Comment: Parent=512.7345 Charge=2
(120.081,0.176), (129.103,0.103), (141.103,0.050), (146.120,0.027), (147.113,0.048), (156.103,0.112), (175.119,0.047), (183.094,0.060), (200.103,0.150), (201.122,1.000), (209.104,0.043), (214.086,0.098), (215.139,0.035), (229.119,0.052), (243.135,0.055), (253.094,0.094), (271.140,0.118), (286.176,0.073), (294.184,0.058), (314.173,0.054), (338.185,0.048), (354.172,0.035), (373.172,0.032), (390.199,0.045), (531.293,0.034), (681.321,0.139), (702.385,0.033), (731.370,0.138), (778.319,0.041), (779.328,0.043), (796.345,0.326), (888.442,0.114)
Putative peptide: DIDGSFNEK - 98%
PTMs: none
Error: +3.5 ppm
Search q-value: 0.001
Protein match: UvrABC system protein A (uvrA, P0C0Z2)
Residues: 466-474
Protein's organism: Brucella abortus
What each peak is: 120.081: imm(F); 129.103: y1-18; 147.113: y1; 201.122: a2; 229.119: b2; 373.172: y3-17; 390.199: y3; 681.321: y6; 779.328: y7-17; 796.345: y7

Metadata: Species: Brucella abortus. Sample details: strain: 104-M; material: cells. Peptides were produced with trypsin as the protease. MS/MS acquired on Q Exactive.